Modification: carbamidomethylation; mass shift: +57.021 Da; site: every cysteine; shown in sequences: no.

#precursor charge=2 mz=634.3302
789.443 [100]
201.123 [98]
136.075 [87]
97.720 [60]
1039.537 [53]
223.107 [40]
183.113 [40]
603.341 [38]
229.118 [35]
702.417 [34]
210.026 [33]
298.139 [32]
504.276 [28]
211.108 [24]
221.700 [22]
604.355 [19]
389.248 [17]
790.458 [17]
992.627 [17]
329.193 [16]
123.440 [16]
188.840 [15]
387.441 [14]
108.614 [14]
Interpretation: EVSYSVVDTLR [very strong]
Matched intensity: 63%
Bond coverage: 6 of 10
Source protein: Mitochondrial ribosomal protein S17 (CHLRE_07g337800v5, A0A2K3DKB4)
Neutral mass: 1266.646 Da
Fragment assignments: 789.443 is y7 | 201.123 is a2 | 136.075 is imm Y | 1039.537 is y9 | 603.341 is y5 | 229.118 is b2 | 702.417 is y6 | 298.139 is b3-18 | 504.276 is y4 | 211.108 is b2-18 | 389.248 is y3

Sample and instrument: The sample was taken from Chlamydomonas reinhardtii. Protein digestion was performed with trypsin. Instrument for these spectra: Q Exactive.